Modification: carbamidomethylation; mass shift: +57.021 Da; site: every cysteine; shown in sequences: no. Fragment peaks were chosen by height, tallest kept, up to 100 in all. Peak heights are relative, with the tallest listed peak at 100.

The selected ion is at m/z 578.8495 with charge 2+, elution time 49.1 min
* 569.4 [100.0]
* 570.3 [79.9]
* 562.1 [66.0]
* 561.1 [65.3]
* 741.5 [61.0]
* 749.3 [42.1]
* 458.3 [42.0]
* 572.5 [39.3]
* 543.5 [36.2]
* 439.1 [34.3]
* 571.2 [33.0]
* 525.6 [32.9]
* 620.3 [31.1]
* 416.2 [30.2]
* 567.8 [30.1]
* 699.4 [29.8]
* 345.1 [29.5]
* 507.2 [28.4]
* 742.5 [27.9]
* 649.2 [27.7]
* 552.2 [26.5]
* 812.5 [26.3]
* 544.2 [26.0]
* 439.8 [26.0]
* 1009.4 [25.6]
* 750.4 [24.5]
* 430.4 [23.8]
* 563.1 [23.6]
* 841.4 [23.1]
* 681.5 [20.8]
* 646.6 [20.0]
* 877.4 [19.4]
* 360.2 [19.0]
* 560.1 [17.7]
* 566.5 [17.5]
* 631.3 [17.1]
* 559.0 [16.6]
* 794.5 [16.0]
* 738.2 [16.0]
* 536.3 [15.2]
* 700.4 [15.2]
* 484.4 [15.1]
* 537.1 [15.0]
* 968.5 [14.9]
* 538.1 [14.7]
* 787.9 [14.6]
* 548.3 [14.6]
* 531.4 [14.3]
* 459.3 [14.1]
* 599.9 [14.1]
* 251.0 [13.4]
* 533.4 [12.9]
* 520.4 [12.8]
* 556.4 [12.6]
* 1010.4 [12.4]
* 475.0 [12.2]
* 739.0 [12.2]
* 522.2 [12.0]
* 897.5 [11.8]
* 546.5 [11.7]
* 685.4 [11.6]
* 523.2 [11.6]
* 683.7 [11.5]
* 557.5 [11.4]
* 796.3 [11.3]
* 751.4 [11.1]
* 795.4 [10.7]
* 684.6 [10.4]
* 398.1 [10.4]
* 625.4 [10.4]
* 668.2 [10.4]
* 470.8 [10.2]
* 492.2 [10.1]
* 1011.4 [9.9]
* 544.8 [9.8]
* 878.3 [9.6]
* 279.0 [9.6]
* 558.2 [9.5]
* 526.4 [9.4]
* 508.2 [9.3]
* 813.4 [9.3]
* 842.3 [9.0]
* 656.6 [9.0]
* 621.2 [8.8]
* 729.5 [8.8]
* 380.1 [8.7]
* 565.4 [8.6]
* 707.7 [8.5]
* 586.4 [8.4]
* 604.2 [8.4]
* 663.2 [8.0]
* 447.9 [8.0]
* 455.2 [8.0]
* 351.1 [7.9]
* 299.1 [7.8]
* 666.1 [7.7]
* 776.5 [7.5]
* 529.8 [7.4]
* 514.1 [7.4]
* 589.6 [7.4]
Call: STAGVGIILPTK - 99%
Modifications: none
Chemical formula: C52H93N13O16
Calculated mass: 1155.6863 Da
Mass error: -1.6 ppm
Cleavages seen: 5 of 11
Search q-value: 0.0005
Neutral mass: 1155.684 Da
Identified fragments: 741.5 (y_7), 458.3 (y_4), 416.2 (b_5), 699.4 (b_8), 345.1 (y_3), 742.5 (y_7 isotope), 812.5 (b_9), 700.4 (b_8 isotope), 459.3 (y_4 isotope), 897.5 (y_9), 398.1 (b_5-H2O), 813.4 (b_9 isotope), 586.4 (b_7), 455.2 (b_6-H2O), 299.1 (b_4-H2O)

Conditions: The digest was prepared with trypsin. Peptides were fragmented with CID. MS2 resolution: low (0.5 m/z tolerance).